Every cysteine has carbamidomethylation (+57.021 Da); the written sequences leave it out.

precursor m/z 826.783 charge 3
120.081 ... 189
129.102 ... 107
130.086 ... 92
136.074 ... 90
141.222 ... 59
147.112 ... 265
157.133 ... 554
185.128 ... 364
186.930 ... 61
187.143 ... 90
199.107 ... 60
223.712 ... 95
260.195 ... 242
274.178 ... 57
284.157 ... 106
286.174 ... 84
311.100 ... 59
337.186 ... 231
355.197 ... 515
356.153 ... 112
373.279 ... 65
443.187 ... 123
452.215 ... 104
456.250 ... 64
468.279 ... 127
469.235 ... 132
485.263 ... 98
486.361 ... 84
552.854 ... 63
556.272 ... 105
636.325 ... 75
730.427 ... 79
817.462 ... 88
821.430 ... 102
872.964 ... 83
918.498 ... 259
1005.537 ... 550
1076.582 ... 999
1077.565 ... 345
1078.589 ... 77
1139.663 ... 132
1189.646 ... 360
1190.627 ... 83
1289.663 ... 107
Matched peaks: {"y1": 147.112, "y2": 260.195, "y3": 373.279, "y3++": 187.143, "y4": 486.361, "y6": 730.427, "y7": 817.462, "y10": 1076.582, "y11": 1189.646, "y17++": 872.964, "b2": 185.128, "b3": 286.174, "b8": 821.430, "b9": 918.498, "b13": 1289.663, "y1-H2O": 129.102, "y1-NH3": 130.086, "b4-H2O": 355.197, "b5-H2O": 468.279, "a2": 157.133, "int(PSGN)": 356.153, "int(PSGNL)": 469.235, "imm. F": 120.081}
Leading candidate: AITSITFSPSGNLIASTSEDLLIK (near certain, 99%)
Modified residues: none | Molecular formula: C110H184N26O38 | Theoretical neutral mass: 2477.3265 Da | Cleavages seen: 13 of 23 | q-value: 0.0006 | Source protein: WD40 repeat-containing protein (DDB_G0293070, Q54CB5) | Protein positions: 1830-1853 | Measured neutral mass: 2477.327 Da | Residues the ladder does not order: A1-I2, S4-F7, S10-L13, A15-T17, E19-D20

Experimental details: Species listed for the study: Dictyostelium discoideum and Salmonella enterica subsp. enterica serovar Typhimurium str. 14028S. Experimental condition: fraction: gel slice 2. Proteolytic enzyme: trypsin. Acquisition details: instrument Q Exactive, fragmentation HCD.